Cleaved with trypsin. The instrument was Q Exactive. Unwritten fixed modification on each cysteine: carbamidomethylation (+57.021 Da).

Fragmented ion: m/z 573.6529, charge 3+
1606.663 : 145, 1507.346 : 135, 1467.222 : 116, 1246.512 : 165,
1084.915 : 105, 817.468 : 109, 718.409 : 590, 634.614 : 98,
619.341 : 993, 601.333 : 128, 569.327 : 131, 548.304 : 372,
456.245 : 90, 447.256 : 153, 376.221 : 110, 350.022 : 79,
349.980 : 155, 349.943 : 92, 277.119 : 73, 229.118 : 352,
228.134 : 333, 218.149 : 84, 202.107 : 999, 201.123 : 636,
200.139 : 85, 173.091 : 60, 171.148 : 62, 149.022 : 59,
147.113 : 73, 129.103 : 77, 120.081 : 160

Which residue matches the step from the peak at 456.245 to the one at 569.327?
With a residue mass of 113.084, leucine or isoleucine (L/I) matches the gap of 113.082.

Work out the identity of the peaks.
147.113 = y1, 218.149 = y2, 376.221 = y4, 447.256 = y5, 548.304 = y6, 619.341 = y7, 718.409 = y8, 229.118 = b2, 456.245 = b4, 569.327 = b5, 129.103 = y1-H2O, 200.139 = y2-H2O, 601.333 = y7-H2O, 201.123 = a2, 173.091 = int(AT), 228.134 = int(IN), 277.119 = int(FE), 120.081 = imm(F)

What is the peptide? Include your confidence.
DLINLGFEVVATAGTAK
Confidence in the match: very strong, 99%
Not ruled out: none

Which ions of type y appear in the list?
y1, y2, y4, y5, y6, y7 and y8.

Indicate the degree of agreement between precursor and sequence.
The theoretical m/z is 573.6490, which gives an error of +6.9 ppm.

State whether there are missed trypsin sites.
There are none.

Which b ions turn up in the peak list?
b2, b4 and b5.